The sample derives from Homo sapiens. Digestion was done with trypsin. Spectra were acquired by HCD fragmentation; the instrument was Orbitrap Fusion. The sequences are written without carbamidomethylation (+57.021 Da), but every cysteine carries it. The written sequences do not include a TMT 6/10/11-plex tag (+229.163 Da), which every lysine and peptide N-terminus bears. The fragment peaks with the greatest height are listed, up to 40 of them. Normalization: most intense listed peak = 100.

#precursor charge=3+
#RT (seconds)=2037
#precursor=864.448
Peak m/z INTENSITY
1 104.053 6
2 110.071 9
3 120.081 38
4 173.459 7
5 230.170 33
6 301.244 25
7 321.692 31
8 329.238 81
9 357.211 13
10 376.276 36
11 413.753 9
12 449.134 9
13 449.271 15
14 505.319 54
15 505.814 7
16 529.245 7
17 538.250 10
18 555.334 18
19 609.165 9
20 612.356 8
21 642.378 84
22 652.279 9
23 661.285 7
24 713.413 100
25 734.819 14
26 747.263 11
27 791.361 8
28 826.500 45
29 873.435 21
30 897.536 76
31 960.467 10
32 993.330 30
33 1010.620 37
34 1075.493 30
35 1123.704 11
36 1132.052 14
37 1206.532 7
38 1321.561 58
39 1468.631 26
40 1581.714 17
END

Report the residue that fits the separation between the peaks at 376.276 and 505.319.
The gap amounts to 129.043; the matching residue is glutamate (E) at residue mass 129.043.

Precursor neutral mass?
Result 2590.322 Da; calc: (m/z − 1.00728) × 3.

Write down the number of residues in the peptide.
The peptide is 19 residues long.

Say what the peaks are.
y(1) +K = 376.276, y(2) +E = 505.319, y(3) +H = 642.378, y(3)++ = 321.692, y(4)++ +A = 357.211, y(5) +L = 826.500, y(5)++ = 413.753, y(6) +A = 897.536, y(6)++ = 449.271, y(7) +I = 1010.620, y(7)++ = 505.814, y(8) +L = 1123.704, y(18)++ = 1132.052, b(1) +V = 329.238, b(3) +PE = 555.334, b(4) +G = 612.356, b(6) +TC = 873.435, b(7) +S = 960.467, b(8) +D = 1075.493, b(9) +M = 1206.532, b(10) +D = 1321.561, b(11) +F = 1468.631, b(12) +L = 1581.714, a(1) = 301.244, int(SDMD) = 449.134, imm. M = 104.053, imm. H = 110.071, imm. F = 120.081, whole tag = 230.170

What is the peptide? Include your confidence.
{"VPEGTCSDMDFLIALAHEK": "confident"}

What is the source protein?
EF-hand domain-containing family member C2 (EFHC2, Q5JST6), residues 609 to 627.